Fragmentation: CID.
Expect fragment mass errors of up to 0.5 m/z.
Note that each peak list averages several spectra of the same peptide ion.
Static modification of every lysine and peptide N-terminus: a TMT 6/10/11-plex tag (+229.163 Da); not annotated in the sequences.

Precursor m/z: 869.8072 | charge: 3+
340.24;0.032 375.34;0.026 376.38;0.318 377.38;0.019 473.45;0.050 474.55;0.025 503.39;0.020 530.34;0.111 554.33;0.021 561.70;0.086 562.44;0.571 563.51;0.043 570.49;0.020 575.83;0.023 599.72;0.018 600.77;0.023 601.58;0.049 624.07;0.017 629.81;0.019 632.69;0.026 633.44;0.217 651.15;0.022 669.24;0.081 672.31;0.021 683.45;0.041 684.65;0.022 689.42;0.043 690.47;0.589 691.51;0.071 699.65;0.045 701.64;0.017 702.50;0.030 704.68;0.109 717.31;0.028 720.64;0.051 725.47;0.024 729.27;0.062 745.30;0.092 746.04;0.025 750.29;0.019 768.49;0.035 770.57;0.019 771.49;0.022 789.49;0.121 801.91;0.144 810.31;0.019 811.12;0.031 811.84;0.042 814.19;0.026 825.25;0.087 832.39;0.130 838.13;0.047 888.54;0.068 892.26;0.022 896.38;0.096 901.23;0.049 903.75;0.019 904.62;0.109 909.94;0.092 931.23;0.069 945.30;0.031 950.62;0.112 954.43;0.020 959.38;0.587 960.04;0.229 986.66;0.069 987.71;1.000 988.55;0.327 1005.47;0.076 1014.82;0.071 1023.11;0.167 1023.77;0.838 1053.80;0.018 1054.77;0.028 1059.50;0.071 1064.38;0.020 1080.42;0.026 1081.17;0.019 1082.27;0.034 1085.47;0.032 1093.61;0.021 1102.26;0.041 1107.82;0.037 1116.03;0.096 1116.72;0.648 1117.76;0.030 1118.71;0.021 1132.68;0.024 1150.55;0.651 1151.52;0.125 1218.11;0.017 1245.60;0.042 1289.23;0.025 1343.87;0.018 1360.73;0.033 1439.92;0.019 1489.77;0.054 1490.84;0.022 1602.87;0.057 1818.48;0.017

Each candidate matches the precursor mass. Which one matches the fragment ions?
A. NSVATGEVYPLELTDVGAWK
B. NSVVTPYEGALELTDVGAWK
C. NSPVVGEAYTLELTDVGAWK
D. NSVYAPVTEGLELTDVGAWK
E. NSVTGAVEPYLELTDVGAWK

The answer is NSVATGEVYPLELTDVGAWK, option A. Matches among the b and y ions: 23 for A, 18 for B, 15 for C, 17 for D and 20 for E.

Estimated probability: 0.99
Assignments:
m/z 376.38: y(1)
m/z 377.38: y(1) isotope
m/z 530.34: b(3)
m/z 562.44: y(2)
m/z 563.51: y(2) isotope
m/z 633.44: y(3)
m/z 690.47: y(4)
m/z 691.51: y(4) isotope
m/z 702.50: b(5)
m/z 745.30: b(12)^2+
m/z 771.49: y(5)-H2O
m/z 789.49: y(5)
m/z 801.91: b(13)^2+ or y(12)-H2O^2+
m/z 811.12: y(12)^2+
m/z 888.54: b(7)
m/z 904.62: y(6)
m/z 909.94: b(15)^2+
m/z 950.62: b(16)-H2O^2+
m/z 959.38: b(16)^2+
m/z 987.71: b(8)
m/z 988.55: b(8) isotope
m/z 1005.47: y(7)
m/z 1023.77: b(18)^2+
m/z 1116.72: b(19)^2+
m/z 1150.55: b(9)
m/z 1151.52: b(9) isotope
m/z 1489.77: b(12)
m/z 1490.84: b(12) isotope
m/z 1602.87: b(13)